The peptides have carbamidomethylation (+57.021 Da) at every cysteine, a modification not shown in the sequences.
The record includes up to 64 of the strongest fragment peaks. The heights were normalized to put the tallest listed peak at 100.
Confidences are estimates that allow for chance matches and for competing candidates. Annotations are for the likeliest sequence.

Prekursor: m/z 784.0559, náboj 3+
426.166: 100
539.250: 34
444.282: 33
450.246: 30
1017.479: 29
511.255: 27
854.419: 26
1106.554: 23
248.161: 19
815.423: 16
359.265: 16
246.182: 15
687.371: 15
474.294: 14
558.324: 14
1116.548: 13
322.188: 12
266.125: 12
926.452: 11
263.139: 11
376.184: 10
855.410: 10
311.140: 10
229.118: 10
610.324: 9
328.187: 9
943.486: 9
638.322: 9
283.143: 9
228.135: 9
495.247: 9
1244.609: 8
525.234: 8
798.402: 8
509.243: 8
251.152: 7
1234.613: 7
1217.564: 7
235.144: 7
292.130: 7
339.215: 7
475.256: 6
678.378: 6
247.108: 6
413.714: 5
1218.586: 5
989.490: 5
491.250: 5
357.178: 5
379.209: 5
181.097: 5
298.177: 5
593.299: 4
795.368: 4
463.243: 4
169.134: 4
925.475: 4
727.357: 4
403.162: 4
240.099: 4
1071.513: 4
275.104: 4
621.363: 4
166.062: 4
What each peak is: [(248.161, "y2+ +TK"), (444.282, "y4+ +PV"), (558.324, "y5+ +N"), (687.371, "y6+ +E"), (815.423, "y7+ +Q"), (943.486, "y8+ +Q"), (1106.554, "y9+ +Y"), (1234.613, "y10+ +Q"), (322.188, "b3+ +ALH"), (450.246, "b4+ +Q"), (854.419, "b8+"), (1017.479, "b9+ +Y"), (509.243, "b9++"), (1116.548, "b10+ +V"), (1244.609, "b11+ +Q"), (798.402, "y7-NH3+"), (925.475, "y8-H2O+"), (926.452, "y8-NH3+"), (463.243, "y8-H2O++"), (989.490, "a9+"), (298.177, "internal PVT"), (379.209, "internal LHQ")]
Match: ALHQPSGYYVQYQQENPVTK - 0.99
Mods: none
Calculated monoisotopic mass: 2349.1390 Da
Share of listed intensity explained: 40%
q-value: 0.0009
Source protein: CCHC-type domain-containing protein (CELE_F15D4.5, Q93513)
Taxon: Caenorhabditis elegans
Termini: one end was not made by the enzyme
Order taken from the database: A1-H3, P5-Y8, P17-V18, T19-K20

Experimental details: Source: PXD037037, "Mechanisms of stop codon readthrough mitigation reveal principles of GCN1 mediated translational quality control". Organisms in this study: Caenorhabditis elegans and Homo sapiens. The protease used was trypsin. Fragmentation: HCD; instrument: Q Exactive HF.